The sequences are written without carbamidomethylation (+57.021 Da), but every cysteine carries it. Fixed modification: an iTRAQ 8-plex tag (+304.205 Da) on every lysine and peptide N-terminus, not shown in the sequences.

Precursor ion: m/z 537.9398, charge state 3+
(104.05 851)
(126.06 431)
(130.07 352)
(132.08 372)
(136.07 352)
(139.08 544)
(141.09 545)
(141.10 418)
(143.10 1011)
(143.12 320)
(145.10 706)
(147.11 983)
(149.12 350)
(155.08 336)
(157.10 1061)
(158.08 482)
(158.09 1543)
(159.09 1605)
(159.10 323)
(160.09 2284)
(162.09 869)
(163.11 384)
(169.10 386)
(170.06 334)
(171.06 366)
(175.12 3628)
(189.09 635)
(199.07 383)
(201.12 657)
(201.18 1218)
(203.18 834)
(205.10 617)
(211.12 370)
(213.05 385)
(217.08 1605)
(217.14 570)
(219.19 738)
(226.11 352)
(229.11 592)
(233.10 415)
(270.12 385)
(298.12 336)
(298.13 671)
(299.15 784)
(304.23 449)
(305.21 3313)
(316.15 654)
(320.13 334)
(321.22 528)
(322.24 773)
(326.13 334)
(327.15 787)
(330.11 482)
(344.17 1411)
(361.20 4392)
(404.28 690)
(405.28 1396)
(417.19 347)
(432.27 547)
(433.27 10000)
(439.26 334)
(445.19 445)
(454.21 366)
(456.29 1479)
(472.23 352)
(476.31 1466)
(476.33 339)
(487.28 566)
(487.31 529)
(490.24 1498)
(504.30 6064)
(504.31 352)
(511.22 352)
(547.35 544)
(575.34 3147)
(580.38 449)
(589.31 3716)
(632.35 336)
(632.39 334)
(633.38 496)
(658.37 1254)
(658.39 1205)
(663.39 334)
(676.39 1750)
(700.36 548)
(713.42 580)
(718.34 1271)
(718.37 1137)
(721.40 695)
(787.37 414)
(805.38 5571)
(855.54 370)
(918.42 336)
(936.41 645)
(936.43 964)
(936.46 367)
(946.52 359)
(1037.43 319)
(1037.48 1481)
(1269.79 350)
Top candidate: QAATMSEVEWR
Assignment confidence: very high, 99%
PTMs: only the fixed ones
Chemical formula: C62[13C]7H110N19[15N]O22S
Monoisotopic mass: 1610.8029 Da
Precursor error: -3.3 ppm
Share of listed intensity explained: 57%
Bond coverage: 10 of 10
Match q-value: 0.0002
Protein match: Signal recognition particle subunit SRP68 (Srp68, Q8BMA6)
Residues: 288-298
Neutral mass: 1610.798 Da
Order not fixed by the main ion series: none
Interpreted peaks:
175.12	y1 +R
361.20	y2 +W
490.24	y3 +E
589.31	y4 +V
718.34	y5 +E
805.38	y6 +S
936.43	y7 +M
1037.48	y8 +T
433.27	b1 +Q
504.31	b2 +A
575.34	b3 +A
676.39	b4 +T
158.09	y1-NH3
344.17	y2-NH3
472.23	y3-H2O
787.37	y6-H2O
918.42	y7-H2O
487.28	b2-NH3
658.39	b4-H2O
405.28	a1
476.31	a2
547.35	a3
189.09	internal-SE-CO
199.07	internal-SE-H2O
205.10	internal-TM-CO
217.08	internal-SE
233.10	internal-TM
316.15	internal-SEV
320.13	internal-TMS
445.19	internal-SEVE
104.05	M immonium
159.09	W immonium
305.21	cleaved tag

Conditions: Organism: Mus musculus. Proteins were proteolysed with trypsin. The spectra were recorded on TripleTOF 5600.